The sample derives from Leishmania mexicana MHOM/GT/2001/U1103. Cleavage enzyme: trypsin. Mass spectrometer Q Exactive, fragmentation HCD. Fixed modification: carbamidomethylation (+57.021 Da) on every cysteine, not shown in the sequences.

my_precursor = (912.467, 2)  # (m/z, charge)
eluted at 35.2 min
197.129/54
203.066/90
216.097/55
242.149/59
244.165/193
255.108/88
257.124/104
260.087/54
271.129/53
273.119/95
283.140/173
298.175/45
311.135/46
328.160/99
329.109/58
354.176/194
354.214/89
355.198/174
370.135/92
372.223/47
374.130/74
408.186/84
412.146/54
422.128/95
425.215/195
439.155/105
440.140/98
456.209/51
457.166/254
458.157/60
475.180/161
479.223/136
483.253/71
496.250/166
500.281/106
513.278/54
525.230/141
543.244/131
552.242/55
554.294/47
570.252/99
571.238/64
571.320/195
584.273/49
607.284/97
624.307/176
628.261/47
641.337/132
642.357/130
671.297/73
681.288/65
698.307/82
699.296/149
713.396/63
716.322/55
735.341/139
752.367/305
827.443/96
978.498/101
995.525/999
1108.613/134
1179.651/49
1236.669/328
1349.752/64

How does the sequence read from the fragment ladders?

At charge 2+, a precursor m/z of 912.467 gives a neutral mass of 1822.919 Da.

y series, C-terminal end first, starting from the mass of water plus a proton (19.018):
y2 244.165: +225.147 = a gap, perhaps K + P
y3 372.223: +128.058 = Q
y4 500.281: +128.058 = Q
y5 571.320: +71.039 = A
y6 642.357: +71.037 = A
y7 713.396: +71.039 = A
y8 827.443: +114.047 = N
y10 995.525: +168.082 = a gap, perhaps A + P
y11 1108.613: +113.088 = L/I
y12 1179.651: +71.038 = A
y13 1236.669: +57.018 = G
y14 1349.752: +113.083 = L/I
How far from the last y ion to MH+? 474.17 = a gap that this step does not resolve

We read the b series from the N-terminus, starting from a proton (1.007):
b2 203.066: +202.059 = a gap, perhaps A + M, or D + S
b3 260.087: +57.021 = G
b4 374.130: +114.043 = N
b5 475.180: +101.050 = T
b 716.322: +241.142 = a gap, perhaps L/I + Q

These singly charged ions give only part of the sequence: {202.059}GNTLGAL{168.082}NAAAQQ{225.147}. L stands for leucine or isoleucine, which have the same mass.

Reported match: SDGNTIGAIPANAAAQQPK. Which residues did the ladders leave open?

SD accounts for the 202.059 gap (calc. 202.059).
PA accounts for the 168.082 gap (calc. 168.090).
PK accounts for the 225.147 gap (calc. 225.148).
Total: 1822.917 Da calculated, 1822.919 Da from the precursor.

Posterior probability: 99%
Explained peaks: y2 244.165; y3 372.223; y4 500.281; y5 571.320; y6 642.357; y7 713.396; y8 827.443; y10 995.525; y11 1108.613; y12 1179.651; y13 1236.669; y14 1349.752; b2 203.066; b3 260.087; b4 374.130; b5 475.180; b8 716.322; y3-H2O 354.214; y3-NH3 355.198; y4-NH3 483.253; y5-NH3 554.294; y10-NH3 978.498; b5-H2O 457.166; b5-NH3 458.157; b6-H2O 570.252; b6-NH3 571.238; b7-NH3 628.261; b8-H2O 698.307; b8-NH3 699.296; int. NT 216.097; int. IGA 242.149; int. GNT-H2O 255.108; int. QQ 257.124; int. GNT 273.119; int. PAN 283.140; int. AQQ 328.160; int. QQP 354.176; int. AQQP 425.215; int. PANAAA 496.250